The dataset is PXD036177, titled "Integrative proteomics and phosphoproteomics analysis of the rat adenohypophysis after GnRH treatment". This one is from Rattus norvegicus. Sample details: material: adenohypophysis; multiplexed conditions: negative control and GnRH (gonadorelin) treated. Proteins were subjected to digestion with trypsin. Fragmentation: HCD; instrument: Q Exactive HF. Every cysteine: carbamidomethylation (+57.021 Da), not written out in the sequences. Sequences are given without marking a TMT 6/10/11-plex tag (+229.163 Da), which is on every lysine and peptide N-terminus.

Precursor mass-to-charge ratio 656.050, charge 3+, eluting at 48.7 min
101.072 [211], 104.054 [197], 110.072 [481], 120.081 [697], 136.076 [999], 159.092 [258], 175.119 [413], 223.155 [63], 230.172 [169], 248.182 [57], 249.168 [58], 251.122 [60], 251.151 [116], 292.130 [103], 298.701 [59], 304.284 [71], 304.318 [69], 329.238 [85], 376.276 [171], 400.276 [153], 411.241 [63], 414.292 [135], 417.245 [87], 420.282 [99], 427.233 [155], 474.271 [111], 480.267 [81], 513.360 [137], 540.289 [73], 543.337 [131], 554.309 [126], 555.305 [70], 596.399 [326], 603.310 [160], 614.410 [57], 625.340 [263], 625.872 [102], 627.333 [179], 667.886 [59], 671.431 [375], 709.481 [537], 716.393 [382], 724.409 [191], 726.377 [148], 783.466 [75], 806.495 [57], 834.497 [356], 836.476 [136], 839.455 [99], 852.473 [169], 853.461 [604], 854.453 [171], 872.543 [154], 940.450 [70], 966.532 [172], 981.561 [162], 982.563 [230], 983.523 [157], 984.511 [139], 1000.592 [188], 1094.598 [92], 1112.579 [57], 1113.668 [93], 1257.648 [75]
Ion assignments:
mz,ion
136.076,imm. Y
853.461,y(7)
709.481,b(5)
110.072,imm. H
175.119,y(1)
716.393,y(6)
596.399,b(4)
101.072,imm. Q
1000.592,b(7)
966.532,y(8)
230.172,intact tag
603.310,y(5)
427.233,y(7)^2
872.543,b(6)
400.276,b(2)
251.151,internal-LH
474.271,y(4)
292.130,internal-YQ
625.872,b(9)^2
1113.668,b(8)
1094.598,y(9)
329.238,b(1)
1257.648,y(10)
223.155,internal-LH-CO
Peptide: VAPVLYQLHLEALDR
Match confidence: confident, 99%
Modifications: only the fixed ones; Chemical formula: C88[13C]4H149N22[15N]O24; Explained intensity: 50%; Cleavages seen: 11 of 14